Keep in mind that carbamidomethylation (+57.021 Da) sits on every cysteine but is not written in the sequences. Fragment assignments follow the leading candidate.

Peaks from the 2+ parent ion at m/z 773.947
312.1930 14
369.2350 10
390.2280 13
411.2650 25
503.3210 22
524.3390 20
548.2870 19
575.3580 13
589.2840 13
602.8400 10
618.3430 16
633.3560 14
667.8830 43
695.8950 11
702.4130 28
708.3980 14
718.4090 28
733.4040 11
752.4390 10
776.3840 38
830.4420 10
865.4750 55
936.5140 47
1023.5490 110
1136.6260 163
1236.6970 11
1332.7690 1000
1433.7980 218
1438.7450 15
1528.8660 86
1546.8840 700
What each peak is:
ion	m/z
b3	312.1930
y3	390.2280
b4	411.2650
y4	503.3210
b5	524.3390
y11^2	618.3430
y6	702.4130
y13-H2O^2	708.3980
y7	865.4750
y8	936.5140
y9	1023.5490
y10	1136.6260
y12	1332.7690
y13	1433.7980
p	1546.8840
Candidate: ITPVLSAYQALKDK (confidence 99%)
PTMs: none
Molecular formula: C71H119N17O21
Share of listed intensity explained: 88%
Backbone bonds with an ion: 10 of 13
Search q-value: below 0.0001
Protein: Tripartite motif-containing protein 46 (Trim46, Q7TNM2)
Order not fixed by the main ion series: Q9-A10, K12-K14

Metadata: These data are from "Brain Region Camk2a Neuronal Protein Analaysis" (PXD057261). The sample was prepared from Mus musculus. Conditions of this sample: extract: BONCAT-labelled protein enrichment (DBCO beads). Protease: trypsin. The spectra were recorded on timsTOF Pro.